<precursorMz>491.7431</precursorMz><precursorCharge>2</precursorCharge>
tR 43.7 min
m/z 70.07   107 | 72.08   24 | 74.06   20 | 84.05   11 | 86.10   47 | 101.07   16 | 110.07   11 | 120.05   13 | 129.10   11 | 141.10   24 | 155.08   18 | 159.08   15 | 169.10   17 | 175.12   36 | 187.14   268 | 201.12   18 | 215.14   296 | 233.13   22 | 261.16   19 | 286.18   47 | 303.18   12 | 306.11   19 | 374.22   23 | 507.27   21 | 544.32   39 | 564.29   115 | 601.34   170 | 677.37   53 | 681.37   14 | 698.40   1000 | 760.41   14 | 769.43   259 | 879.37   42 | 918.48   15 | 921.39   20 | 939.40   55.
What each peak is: 175.12 y1+ +R, 303.18 y3+ +AG, 507.27 y5+ +GF, 564.29 y6+ +G, 677.37 y7+ +I, 159.08 b2+ +SA, 306.11 b3+ +M[Oxidation], 760.41 y8-CH4SO+, 86.10 imm(L/I)
Assignment: SAM[Oxidation]IGGFAGR - 90%
Modified residues: oxidation on M3 | Mass error: +1.5 ppm | Matched intensity: 11% | Bonds covered: 6 of 9 | Source protein: Myelin expression factor 2 (MYEF2, Q9P2K5) | Order taken from the database: S1-A2, G6-F7, A8-G9

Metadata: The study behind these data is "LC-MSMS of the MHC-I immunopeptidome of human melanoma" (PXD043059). organism=Homo sapiens. The sample: extract: MHC class I immunoprecipitated peptides. Take into account that no protease digestion was applied to these peptides. The spectra were recorded on orbitrap.